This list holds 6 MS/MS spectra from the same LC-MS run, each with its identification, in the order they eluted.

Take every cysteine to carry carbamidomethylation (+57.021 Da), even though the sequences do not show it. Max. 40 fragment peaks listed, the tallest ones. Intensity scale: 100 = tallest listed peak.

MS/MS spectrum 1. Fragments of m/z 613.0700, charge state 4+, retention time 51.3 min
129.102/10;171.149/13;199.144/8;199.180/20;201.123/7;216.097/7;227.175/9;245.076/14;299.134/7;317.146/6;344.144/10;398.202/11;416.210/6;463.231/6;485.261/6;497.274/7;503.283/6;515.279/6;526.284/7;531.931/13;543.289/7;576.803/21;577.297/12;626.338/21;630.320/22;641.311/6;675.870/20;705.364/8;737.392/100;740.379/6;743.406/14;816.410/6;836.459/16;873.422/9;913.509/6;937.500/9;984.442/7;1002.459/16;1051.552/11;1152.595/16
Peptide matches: {"ERGAYKIYVM[+15.9949]ATHGILSAEAPR": 0.90}
Bond coverage: 7 of 21
Organism: Homo sapiens
Observed mass: 2448.251 Da
Order taken from the database: E1-K6, Y8-H13, A18-R22
Identified fragments: 543.29 y5; 630.32 y6; 743.41 y7; 913.51 y9; 816.41 y15(2+); 705.36 b6; 531.93 b14(3+); 641.31 b11-NH3(2+)

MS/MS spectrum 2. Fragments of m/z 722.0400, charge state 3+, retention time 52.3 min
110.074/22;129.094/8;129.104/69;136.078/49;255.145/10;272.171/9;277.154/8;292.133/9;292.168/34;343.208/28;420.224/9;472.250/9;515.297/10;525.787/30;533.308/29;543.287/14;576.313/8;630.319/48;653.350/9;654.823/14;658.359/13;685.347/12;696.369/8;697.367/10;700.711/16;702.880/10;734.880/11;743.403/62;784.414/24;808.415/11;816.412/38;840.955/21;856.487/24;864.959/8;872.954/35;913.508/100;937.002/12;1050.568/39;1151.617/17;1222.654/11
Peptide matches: {"GAYKIYVM[+15.9949]ATHGILSAEAPR": 0.90}
Bond coverage: 16 of 19
Organism: Homo sapiens
Observed mass: 2163.098 Da
Order taken from the database: G1-Y3, P19-R20
Identified fragments: 272.17 y2; 343.21 y3; 472.25 y4; 543.29 y5; 630.32 y6; 743.40 y7; 856.49 y8; 913.51 y9; 1050.57 y10; 525.79 y10(2+); 1151.62 y11; 576.31 y11(2+); 1222.65 y12; 685.35 y13(2+); 734.88 y14(2+); 816.41 y15(2+); 872.95 y16(2+); 937.00 y17(2+); 420.22 b4; 533.31 b5; 696.37 b6; 654.82 b12(2+); 255.15 y2-NH3; 653.35 y13-CH4SO(2+); 702.88 y14-CH4SO(2+); 784.41 y15-CH4SO(2+); 840.96 y16-CH4SO(2+); 515.30 b5-H2O; 700.71 p-CH4SO(3+); 277.15 IY internal; 136.08 immonium Y

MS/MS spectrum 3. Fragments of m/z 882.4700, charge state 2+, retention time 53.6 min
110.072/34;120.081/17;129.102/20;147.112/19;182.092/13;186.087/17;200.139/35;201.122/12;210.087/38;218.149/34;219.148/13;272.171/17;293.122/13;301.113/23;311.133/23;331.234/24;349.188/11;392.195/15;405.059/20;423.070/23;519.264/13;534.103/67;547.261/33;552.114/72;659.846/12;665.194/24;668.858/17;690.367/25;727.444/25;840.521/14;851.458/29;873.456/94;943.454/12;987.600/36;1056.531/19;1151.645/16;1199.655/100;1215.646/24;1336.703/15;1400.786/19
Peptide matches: {"[+42.0106]-NATVHPGLELPLMMAK": 0.90}
Bond coverage: 6 of 15
Organism: Homo sapiens
Observed mass: 1762.925 Da
Order taken from the database: N1-V4, P6-L10, P11-M13
Identified fragments: 147.11 y1; 218.15 y2; 349.19 y3; 690.37 y6; 1199.66 y11; 1336.70 y12; 668.86 y12(2+); 129.10 y1-H2O; 200.14 y2-H2O; 201.12 y2-NH3; 210.09 b2-H2O; 311.13 b3-H2O; 547.26 b5-H2O; 943.45 b9-H2O; 873.46 p-H2O(2+); 110.07 immonium H

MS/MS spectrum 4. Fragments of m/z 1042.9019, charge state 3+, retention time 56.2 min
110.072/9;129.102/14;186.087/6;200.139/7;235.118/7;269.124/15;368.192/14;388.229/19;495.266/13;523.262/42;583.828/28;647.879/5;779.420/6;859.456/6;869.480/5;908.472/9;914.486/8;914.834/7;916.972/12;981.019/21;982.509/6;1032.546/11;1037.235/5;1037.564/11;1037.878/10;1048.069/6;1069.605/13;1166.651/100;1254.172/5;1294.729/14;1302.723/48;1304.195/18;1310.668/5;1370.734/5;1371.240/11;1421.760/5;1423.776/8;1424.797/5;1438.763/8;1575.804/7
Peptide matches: {"NATVHPGLELPLMMAKEKPPITVVGDVGGR": 0.90}
Bond coverage: 12 of 29
Organism: Homo sapiens
Observed mass: 3125.684 Da
Order taken from the database: N1-A2, T3-V4, G7-L10, P11-A15, P20-I21, T22-D26, V27-R30
Identified fragments: 388.23 y4; 859.46 y9; 1069.61 y11; 1166.65 y12; 583.83 y12(2+); 1294.73 y13; 647.88 y13(2+); 1423.78 y14; 1048.07 y20(2+); 1254.17 y24(2+); 1302.72 y25(2+); 1371.24 y26(2+); 186.09 b2; 523.26 b5; 1032.55 b10; 1575.80 b15; 916.97 b17(2+); 981.02 b18(2+); 269.12 b3-H2O; 368.19 b4-H2O; 908.47 b17-NH3(2+); 1304.20 b25-NH3(2+); 495.27 a5; 1037.24 p-NH3(3+); 200.14 AK internal; 235.12 HP internal; 110.07 immonium H; 1037.56 p-NH3(3+) M+1

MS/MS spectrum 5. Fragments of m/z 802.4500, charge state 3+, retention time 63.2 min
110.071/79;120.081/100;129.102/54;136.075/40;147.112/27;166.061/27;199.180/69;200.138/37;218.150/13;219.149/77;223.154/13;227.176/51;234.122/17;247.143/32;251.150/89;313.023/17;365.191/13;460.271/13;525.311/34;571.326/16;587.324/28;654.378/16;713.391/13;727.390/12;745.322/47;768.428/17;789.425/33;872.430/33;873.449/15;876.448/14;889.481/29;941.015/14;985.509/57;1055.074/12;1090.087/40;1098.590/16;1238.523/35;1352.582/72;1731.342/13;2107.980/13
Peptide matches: {"LLASMLAKAGLTHIITMDLHQK": 0.90}
Bond coverage: 7 of 21
Organism: Homo sapiens
Observed mass: 2404.328 Da
Order taken from the database: A3-K8, A9-H13, T16-D18, L19-Q21
Identified fragments: 147.11 y1; 525.31 y4; 872.43 y7; 985.51 y8; 1098.59 y9; 789.43 y14(2+); 1090.09 y20(2+); 227.18 b2; 654.38 b13(2+); 941.02 b18(2+); 129.10 y1-H2O; 199.18 a2; 110.07 immonium H

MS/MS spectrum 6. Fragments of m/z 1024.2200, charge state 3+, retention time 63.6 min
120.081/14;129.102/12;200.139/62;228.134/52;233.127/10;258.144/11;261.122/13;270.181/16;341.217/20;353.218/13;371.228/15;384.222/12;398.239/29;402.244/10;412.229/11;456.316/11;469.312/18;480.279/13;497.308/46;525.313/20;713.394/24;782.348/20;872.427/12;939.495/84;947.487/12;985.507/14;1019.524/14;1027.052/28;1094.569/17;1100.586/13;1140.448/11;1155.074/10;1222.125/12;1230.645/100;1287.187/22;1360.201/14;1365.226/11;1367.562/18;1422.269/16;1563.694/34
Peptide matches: {"NIIGVIPYFPYSKQSKMRKRGSIVCK via the M+1 peak": 0.90}
Bond coverage: 7 of 25
Organism: Homo sapiens
Observed mass: 3069.638 Da (M+1 peak)
Order taken from the database: N1-I2, P7-Y8, P10-K26
Identified fragments: 1027.05 y17(2+); 1100.59 y18(2+); 1230.65 y20(2+); 1287.19 y21(2+); 1365.23 y23(2+); 228.13 b2; 341.22 b3; 398.24 b4; 497.31 b5; 129.10 y1-H2O; 1222.13 y20-NH3(2+); 480.28 b5-NH3; 200.14 a2; 469.31 a5; 233.13 PY-CO internal; 258.14 GSI internal; 261.12 PY internal; 270.18 IGV internal; 120.08 immonium F

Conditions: Sample: Homo sapiens. Cleavage enzyme: trypsin. The peptide ions were fragmented by HCD.